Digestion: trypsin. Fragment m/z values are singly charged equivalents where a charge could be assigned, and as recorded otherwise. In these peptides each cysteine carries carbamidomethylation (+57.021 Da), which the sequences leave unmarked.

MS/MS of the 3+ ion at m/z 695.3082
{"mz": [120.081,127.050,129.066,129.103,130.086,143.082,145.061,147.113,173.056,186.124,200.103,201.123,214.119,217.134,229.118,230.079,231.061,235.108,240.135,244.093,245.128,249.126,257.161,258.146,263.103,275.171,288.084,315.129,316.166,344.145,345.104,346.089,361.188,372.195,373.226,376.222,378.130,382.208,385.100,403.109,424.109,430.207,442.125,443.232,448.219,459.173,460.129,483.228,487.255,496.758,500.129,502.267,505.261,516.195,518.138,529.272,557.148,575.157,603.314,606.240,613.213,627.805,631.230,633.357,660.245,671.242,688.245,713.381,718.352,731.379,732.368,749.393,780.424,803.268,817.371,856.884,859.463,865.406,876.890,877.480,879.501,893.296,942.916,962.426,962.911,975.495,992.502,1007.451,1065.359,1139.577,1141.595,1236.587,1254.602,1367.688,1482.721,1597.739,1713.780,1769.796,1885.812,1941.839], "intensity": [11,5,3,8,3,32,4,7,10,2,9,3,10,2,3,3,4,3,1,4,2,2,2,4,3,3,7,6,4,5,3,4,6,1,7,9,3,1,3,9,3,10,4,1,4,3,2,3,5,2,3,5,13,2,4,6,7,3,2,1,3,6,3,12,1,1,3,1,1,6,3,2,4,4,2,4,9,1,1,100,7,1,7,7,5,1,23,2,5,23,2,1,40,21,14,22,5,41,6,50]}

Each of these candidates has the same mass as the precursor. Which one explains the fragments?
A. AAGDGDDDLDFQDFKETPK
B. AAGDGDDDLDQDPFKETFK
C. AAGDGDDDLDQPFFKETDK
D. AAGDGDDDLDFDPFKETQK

The answer is AAGDGDDDLDFDPFKETQK, option D. The b and y ion matches total 16 for A, 14 for B, 14 for C and 22 for D.

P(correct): 99%
Identified fragments: 147.113 is y1, 275.171 is y2, 376.222 is y3, 505.261 is y4, 633.357 is y5, 780.424 is y6, 877.480 is y7, 992.502 is y8, 496.758 is y8^2+, 1139.577 is y9, 1254.602 is y10, 627.805 is y10^2+, 1367.688 is y11, 1482.721 is y12, 1597.739 is y13, 856.884 is y14^2+, 1769.796 is y15, 942.916 is y16^2+, 1941.839 is y17, 143.082 is b2, 200.103 is b3, 315.129 is b4, 129.103 is y1-H2O, 130.086 is y1-NH3, 257.161 is y2-H2O, 258.146 is y2-NH3, 487.255 is y4-H2O, 382.208 is y6-NH3^2+, 859.463 is y7-H2O, 1236.587 is y10-H2O, 876.890 is y15-NH3^2+, 962.426 is y17-H2O^2+, 962.911 is y17-NH3^2+, 129.066 is internal-AG, 145.061 is internal-GD-CO, 173.056 is internal-GD, 201.123 is internal-DL-CO, 217.134 is internal-PF-CO, 229.118 is internal-DL, 230.079 is internal-GDG, 231.061 is internal-DD, 235.108 is internal-DF-CO, 244.093 is internal-AGD, 245.128 is internal-PF, 263.103 is internal-DF, 288.084 is internal-DGD, 344.145 is internal-DDL, 345.104 is internal-GDGD, 346.089 is internal-DDD, 373.226 is internal-PFK, 378.130 is internal-DFD, 403.109 is internal-DGDD, 459.173 is internal-DDDL, 502.267 is internal-PFKE, 603.314 is internal-PFKET, 120.081 is imm. F